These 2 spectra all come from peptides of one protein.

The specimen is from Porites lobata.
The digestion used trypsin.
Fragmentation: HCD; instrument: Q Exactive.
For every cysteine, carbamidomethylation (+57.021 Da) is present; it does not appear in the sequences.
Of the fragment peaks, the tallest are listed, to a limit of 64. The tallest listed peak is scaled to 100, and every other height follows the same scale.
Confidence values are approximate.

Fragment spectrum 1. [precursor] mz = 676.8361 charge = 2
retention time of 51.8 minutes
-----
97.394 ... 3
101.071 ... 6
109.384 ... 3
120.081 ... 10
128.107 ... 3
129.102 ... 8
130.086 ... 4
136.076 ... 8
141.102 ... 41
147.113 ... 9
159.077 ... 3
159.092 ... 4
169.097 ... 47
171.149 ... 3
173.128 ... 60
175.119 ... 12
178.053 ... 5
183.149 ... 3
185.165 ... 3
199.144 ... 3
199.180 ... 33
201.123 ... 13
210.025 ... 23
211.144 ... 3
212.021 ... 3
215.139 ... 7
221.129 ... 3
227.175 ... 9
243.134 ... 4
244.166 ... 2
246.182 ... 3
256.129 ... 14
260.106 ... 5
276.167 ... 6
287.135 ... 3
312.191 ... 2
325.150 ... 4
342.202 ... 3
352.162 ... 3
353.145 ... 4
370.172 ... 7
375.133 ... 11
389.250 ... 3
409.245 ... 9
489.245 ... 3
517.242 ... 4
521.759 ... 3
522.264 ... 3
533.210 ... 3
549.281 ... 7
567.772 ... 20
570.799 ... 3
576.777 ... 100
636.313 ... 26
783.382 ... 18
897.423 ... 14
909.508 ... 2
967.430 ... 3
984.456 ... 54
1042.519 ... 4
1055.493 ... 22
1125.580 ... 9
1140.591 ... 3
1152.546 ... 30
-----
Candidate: SIPASNFSCLTR
Certainty: firm
Annotation: y1 +R 175.119, y2 +T 276.167, y3 +L 389.250, y4 +C 549.281, y5 +S 636.313, y6 +F 783.382, y7 +N 897.423, y8 +S 984.456, y9 +A 1055.493, y10 +P 1152.546, y10(2+) 576.777, b2 +SI 201.123, y8-NH3 967.430, y10-H2O(2+) 567.772, a2 173.128, internal PA-CO 141.102, internal AS 159.077, internal PA 169.097, internal IP-CO 183.149, internal IP 211.144, internal LT 215.139, internal PAS 256.129, internal PASN 370.172, internal PASNF 517.242, imm. F 120.081

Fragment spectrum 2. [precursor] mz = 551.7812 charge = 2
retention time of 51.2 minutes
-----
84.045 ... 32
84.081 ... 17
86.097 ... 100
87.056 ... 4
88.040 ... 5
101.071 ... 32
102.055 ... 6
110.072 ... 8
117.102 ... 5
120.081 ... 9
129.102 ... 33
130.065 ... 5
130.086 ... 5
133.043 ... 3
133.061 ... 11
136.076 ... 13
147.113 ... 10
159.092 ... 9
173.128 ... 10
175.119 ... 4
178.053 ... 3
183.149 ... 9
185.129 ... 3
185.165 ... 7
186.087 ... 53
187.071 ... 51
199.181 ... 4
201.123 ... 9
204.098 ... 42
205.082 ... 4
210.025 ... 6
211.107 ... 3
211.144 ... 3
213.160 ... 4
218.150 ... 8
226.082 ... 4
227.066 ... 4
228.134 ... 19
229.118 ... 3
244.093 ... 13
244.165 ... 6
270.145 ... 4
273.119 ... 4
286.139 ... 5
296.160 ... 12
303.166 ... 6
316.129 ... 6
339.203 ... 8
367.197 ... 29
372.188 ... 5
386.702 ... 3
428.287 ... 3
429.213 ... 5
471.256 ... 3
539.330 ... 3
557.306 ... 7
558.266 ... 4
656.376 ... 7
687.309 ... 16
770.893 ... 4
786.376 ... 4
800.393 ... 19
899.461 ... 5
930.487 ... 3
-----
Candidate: DQKWEIVQG
Certainty: firm
Annotation: y2 +QG 204.098, y3 +V 303.166, b2 +DQ 244.093, b3 +K 372.188, b4 +W 558.266, b5 +E 687.309, b6 +I 800.393, b7 +V 899.461, y2-H2O 186.087, y2-NH3 187.071, y3-NH3 286.139, b2-H2O 226.082, b2-NH3 227.066, a1 88.040, internal WEI 429.213, internal KWEI 557.306, imm. E-H2O 84.045, imm. K-NH3 84.081, imm. L/I 86.097, imm. Q 101.071, imm. E 102.055, imm. W 159.092

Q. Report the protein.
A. Malate dehydrogenase (PLOB_00045554, A0ABN8N0D7).

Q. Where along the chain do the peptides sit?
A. SIPASNFSCLTR (101-112), DQKWEIVQG (262-270).

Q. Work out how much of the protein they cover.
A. 7% of the sequence (21 out of 301 residues).